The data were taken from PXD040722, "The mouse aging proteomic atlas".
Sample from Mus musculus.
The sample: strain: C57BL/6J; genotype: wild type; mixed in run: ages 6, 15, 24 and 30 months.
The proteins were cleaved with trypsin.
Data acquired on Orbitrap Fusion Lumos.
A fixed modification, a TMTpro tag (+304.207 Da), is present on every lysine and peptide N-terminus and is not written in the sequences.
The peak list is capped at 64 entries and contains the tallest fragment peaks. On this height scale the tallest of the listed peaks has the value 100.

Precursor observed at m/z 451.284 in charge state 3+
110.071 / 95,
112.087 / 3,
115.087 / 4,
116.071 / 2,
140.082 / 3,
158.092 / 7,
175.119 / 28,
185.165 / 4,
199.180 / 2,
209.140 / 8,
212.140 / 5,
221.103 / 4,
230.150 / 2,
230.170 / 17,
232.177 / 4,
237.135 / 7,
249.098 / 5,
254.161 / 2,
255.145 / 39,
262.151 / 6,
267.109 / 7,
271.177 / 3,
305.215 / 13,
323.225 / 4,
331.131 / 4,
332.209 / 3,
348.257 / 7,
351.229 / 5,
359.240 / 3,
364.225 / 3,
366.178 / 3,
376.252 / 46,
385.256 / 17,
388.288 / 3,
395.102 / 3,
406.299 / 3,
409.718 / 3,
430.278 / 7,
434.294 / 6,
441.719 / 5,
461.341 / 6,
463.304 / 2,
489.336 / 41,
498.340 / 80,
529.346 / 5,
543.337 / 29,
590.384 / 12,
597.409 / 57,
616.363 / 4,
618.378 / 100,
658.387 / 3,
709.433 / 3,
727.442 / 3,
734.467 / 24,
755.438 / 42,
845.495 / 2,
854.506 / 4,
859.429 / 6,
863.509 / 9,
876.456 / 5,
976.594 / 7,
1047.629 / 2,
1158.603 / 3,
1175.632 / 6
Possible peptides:
#1 AIEHVIIPR (0.99)
PTMs: only the fixed ones; Formula: C56[13C]7H107N15[15N]2O15; Monoisotopic mass: 1350.8308 Da; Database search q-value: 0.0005; Precursor neutral mass: 1350.830 Da; Peptide ends: one end was not made by the enzyme; Residues the ladder does not order: I7-P8
Ions assigned:
| m/z | ion |
|---|---|
| 618.378 | b3 |
| 110.071 | immonium H |
| 498.340 | y4 |
| 597.409 | y5 |
| 376.252 | b1 |
| 755.438 | b4 |
| 489.336 | b2 |
| 255.145 | y2-NH3 |
| 175.119 | y1 |
| 734.467 | y6 |
| 385.256 | y3 |
| 305.215 | cleaved tag |
| 590.384 | a3 |
| 863.509 | y7 |
| 209.140 | int. HV-CO |
| 158.092 | y1-NH3 |
| 976.594 | y8 |
| 237.135 | int. HV |
| 348.257 | a1 |
| 267.109 | int. EH |
| 461.341 | a2 |
| 249.098 | int. EH-H2O |
| 854.506 | b5 |
| 366.178 | int. EHV |
| 727.442 | a4 |
| 112.087 | immonium R-NH3 |
| 845.495 | y7-H2O |
| 463.304 | int. HVII |
| 254.161 | y2-H2O |